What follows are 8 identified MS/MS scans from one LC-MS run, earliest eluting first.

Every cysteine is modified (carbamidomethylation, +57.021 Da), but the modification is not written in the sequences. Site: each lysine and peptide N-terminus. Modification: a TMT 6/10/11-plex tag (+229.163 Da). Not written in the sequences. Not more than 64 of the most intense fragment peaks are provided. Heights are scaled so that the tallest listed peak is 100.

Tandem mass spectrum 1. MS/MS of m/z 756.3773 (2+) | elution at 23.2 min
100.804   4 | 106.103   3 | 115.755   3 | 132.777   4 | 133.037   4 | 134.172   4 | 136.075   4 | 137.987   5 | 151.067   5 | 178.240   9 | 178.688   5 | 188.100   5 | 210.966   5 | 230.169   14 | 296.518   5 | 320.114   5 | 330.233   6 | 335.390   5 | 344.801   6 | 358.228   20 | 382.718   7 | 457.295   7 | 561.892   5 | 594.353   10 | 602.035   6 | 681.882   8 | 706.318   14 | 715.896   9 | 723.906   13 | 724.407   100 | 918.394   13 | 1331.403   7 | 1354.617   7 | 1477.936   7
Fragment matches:
  706.32 y5
  918.39 y7 +PD
  358.23 b1 +Q
  457.30 b2 +V
  594.35 b3 +H
  330.23 a1
  230.17 tag ion
Likeliest peptide: QVHPDIECER
Estimated probability: 90%
Molecular formula: C60[13C]4H103N18[15N]O21S | Observed mass: 1510.740 Da

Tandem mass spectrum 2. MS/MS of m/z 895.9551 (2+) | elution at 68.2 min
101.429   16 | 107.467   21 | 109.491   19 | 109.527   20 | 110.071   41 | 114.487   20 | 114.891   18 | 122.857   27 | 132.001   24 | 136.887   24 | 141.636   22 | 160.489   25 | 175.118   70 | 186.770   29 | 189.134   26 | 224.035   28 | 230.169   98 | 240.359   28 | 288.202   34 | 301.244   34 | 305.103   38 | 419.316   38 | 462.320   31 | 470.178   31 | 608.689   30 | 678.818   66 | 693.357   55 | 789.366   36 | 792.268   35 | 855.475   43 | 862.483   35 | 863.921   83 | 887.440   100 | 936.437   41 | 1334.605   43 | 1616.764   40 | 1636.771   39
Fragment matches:
  175.12 y1 +R
  693.36 y5
  936.44 y7 +QD
  1334.61 y10 +NFH
  855.48 b5
  678.82 b9^2
  1616.76 b11 +LF
  301.24 a1
  887.44 precursor-17^2
  110.07 immonium H
  230.17 tag ion
Likeliest peptide: VQNFHQDEELFR
Estimated probability: 90%
Molecular formula: C77[13C]4H120N21[15N]O24 | Observed mass: 1789.896 Da

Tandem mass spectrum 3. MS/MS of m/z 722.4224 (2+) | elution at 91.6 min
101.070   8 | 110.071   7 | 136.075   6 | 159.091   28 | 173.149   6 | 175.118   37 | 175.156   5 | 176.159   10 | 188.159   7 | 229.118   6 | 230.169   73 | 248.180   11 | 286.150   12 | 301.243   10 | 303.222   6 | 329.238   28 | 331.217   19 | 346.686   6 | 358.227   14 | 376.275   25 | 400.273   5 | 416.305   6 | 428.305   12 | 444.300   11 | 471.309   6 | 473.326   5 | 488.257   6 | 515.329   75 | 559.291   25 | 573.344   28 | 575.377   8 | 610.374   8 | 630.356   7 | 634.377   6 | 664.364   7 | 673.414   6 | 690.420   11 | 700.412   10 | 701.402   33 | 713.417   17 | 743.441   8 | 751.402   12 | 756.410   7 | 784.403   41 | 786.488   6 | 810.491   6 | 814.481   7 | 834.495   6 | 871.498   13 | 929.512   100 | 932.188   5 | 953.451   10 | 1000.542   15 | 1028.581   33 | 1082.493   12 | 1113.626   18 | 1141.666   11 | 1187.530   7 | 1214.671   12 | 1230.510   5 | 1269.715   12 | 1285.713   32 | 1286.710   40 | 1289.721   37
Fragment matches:
  175.12 y1 +R
  515.33 y4 +VIQ
  630.36 y5 +D
  743.44 y6 +I
  871.50 y7 +Q
  1000.54 y8 +E
  1113.63 y9 +L
  331.22 b1 +T
  444.30 b2 +L
  573.34 b3 +E
  701.40 b4 +Q
  814.48 b5 +I
  929.51 b6 +D
  1028.58 b7 +V
  1141.67 b8 +I
  1269.72 b9 +Q
  286.15 y2-17
  303.22 a1
  416.31 a2
  786.49 a5
  713.42 precursor-18^2
  229.12 int(ID)
  101.07 immonium Q
  230.17 tag ion
Likeliest peptide: TLEQIDVIQR
Estimated probability: 99%
Molecular formula: C60[13C]4H111N16[15N]O20 | Observed mass: 1442.830 Da

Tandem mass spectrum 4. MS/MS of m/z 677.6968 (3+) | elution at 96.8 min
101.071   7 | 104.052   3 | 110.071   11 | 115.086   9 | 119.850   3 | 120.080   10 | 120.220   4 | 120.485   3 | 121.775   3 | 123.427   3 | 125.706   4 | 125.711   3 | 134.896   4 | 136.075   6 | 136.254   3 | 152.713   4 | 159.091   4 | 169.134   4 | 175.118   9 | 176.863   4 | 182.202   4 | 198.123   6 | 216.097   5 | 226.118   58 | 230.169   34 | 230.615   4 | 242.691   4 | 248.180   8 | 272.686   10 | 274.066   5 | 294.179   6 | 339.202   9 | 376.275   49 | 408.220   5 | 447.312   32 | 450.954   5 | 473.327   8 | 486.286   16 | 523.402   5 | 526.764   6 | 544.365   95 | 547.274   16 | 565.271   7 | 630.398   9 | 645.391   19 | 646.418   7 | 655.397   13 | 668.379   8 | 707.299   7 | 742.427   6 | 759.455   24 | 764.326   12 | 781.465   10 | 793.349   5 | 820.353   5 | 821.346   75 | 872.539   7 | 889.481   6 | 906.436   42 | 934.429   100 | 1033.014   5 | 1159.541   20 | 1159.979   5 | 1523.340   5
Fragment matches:
  376.28 y1 +K
  447.31 y2 +A
  544.37 y3 +P
  272.69 y3^2
  759.46 y5 +SQ
  872.54 y6 +I
  547.27 b3 +MAD
  707.30 b4 +C
  764.33 b5 +G
  821.35 b6 +G
  934.43 b7 +L
  1159.54 b9 +PQ
  655.40 y4-17
  742.43 y5-17
  793.35 a6
  906.44 a7
  198.12 int(PQ-28)
  216.10 int(SQ)
  226.12 int(PQ)
  339.20 int(LPQ)
  101.07 immonium Q
  104.05 immonium M
  230.17 tag ion
Likeliest peptide: MADCGGLPQISQPAK
Estimated probability: 99%
Molecular formula: C81[13C]8H149N21[15N]2O26S2 | Observed mass: 2030.069 Da

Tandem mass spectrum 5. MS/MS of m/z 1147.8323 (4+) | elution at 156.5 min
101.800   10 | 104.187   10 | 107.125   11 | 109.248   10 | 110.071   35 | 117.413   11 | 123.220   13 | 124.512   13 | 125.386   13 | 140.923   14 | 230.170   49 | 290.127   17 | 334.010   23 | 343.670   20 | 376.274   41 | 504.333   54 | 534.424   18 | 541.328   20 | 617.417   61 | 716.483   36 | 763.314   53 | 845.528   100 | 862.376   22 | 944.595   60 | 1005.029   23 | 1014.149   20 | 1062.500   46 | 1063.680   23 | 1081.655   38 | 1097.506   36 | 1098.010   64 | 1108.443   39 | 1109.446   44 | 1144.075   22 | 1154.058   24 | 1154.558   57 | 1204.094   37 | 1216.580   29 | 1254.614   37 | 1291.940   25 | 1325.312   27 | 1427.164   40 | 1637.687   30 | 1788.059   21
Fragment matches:
  376.27 y1 +K
  504.33 y2 +Q
  617.42 y3 +L
  716.48 y4 +V
  845.53 y5 +E
  944.60 y6 +V
  1081.66 y7 +H
  541.33 y7^2
  763.31 b4
  862.38 b5 +V
  1108.44 b7 +MD
  1097.51 b14^2
  1154.06 b15^2 +I
  110.07 immonium H
  230.17 tag ion
  1098.01 b14^2 M+1
  1109.45 b7 M+1
  1154.56 b15^2 M+1
Likeliest peptide: ECEDVMDWINDKEAIVTSEELGQDLEHVEVLQK
Estimated probability: 90%
Molecular formula: C190[13C]12H322N45[15N]3O68S2 | Observed mass: 4587.300 Da

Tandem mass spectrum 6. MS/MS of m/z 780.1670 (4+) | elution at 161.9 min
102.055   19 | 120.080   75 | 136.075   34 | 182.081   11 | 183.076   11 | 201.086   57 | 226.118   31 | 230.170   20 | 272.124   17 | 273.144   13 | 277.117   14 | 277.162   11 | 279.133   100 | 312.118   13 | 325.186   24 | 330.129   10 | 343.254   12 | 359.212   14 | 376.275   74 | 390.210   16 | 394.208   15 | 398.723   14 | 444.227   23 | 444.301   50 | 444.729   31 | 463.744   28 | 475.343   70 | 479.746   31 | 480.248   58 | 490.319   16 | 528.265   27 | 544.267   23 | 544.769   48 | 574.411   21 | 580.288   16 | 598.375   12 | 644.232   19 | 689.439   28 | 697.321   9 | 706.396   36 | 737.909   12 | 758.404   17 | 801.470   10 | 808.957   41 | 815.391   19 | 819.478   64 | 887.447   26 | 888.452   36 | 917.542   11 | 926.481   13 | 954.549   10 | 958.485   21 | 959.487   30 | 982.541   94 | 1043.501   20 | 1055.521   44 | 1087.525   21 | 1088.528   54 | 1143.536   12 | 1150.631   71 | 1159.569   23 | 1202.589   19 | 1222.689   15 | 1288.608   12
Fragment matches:
  376.28 y1 +K
  475.34 y2 +V
  574.41 y3 +V
  689.44 y4 +D
  917.54 y6 +DL
  1222.69 y9 +SAF
  808.96 y13^2
  359.21 b1 +E
  926.48 b6
  1055.52 b7 +E
  1202.59 b8 +F
  697.32 int(PPPEFE)
  102.06 immonium E
  120.08 immonium F
  230.17 tag ion
Likeliest peptide: EPPPEFEFIADPPSISAFDLDVVK
Estimated probability: 90%
Molecular formula: C141[13C]8H223N27[15N]2O43 | Observed mass: 3116.639 Da

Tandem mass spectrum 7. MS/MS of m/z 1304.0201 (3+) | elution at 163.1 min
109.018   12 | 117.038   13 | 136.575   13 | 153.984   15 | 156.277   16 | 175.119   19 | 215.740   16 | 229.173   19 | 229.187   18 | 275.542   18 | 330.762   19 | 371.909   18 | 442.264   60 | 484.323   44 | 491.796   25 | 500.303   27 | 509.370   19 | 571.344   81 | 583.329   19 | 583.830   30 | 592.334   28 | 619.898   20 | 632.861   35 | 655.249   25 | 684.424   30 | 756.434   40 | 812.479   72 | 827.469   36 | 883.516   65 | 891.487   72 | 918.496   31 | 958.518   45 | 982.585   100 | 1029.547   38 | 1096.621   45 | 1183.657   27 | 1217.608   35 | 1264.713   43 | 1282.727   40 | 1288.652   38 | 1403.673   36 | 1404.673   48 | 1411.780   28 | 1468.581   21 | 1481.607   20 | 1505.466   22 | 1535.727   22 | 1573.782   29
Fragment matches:
  175.12 y1 +R
  484.32 y4 +PVL
  756.43 y7 +GQS
  827.47 y8 +A
  958.52 y9 +M
  1029.55 y10 +A
  1217.61 y12 +GM
  1288.65 y13 +A
  1403.67 y14 +D
  1573.78 y16 +AV
  500.30 b3 +AQA
  571.34 b4 +A
  684.42 b5 +L
  812.48 b6 +Q
  883.52 b7 +A
  982.59 b8 +V
  1096.62 b9 +N
  1183.66 b10 +S
  1282.73 b11 +V
  1264.71 b11-18
  1404.67 y14 M+1
Likeliest peptide: AQAALQAVNSVQSGNLALAASAAAVDAGMAMAGQSPVLR
Estimated probability: 98%
Molecular formula: C162[13C]4H282N49[15N]O54S2 | Observed mass: 3909.038 Da

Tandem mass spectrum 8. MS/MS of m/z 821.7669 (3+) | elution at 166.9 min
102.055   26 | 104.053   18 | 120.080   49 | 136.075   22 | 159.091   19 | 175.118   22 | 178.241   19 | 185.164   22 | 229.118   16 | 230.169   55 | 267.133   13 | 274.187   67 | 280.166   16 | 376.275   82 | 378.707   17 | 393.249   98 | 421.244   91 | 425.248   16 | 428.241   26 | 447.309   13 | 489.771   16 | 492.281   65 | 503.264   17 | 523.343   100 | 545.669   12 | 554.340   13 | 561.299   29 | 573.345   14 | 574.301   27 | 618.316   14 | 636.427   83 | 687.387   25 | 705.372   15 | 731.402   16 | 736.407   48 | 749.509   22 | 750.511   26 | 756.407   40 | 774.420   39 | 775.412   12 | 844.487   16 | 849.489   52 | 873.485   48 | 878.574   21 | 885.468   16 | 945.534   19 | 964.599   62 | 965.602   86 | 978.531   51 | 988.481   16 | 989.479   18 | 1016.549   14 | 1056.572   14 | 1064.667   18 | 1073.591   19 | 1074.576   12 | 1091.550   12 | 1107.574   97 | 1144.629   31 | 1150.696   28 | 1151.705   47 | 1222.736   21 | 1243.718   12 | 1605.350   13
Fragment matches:
  175.12 y1 +R
  274.19 y2 +V
  618.32 y5 +TQD
  731.40 y6 +L
  844.49 y7 +L
  945.53 y8 +T
  1073.59 y9 +Q
  1144.63 y10 +A
  503.26 b3 +TGD
  574.30 b4 +A
  687.39 b5 +I
  774.42 b6 +S
  873.49 b7 +V
  1091.55 b9 +MS
  1056.57 y9-17
  756.41 b6-18
  102.06 immonium E
  104.05 immonium M
  230.17 tag ion
Likeliest peptide: TGDAISVMSEVAQTLLTQDVR
Estimated probability: 99%
Molecular formula: C101[13C]4H180N27[15N]O37S | Observed mass: 2462.279 Da

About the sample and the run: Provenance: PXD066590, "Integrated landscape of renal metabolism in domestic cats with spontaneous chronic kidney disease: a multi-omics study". The sample comes from Felis catus. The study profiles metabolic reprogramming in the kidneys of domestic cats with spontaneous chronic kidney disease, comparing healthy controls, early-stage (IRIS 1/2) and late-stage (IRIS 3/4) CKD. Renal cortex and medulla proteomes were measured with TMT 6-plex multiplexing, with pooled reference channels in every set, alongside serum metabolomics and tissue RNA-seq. Proteins were proteolysed with trypsin. Instrument: Orbitrap Fusion Lumos.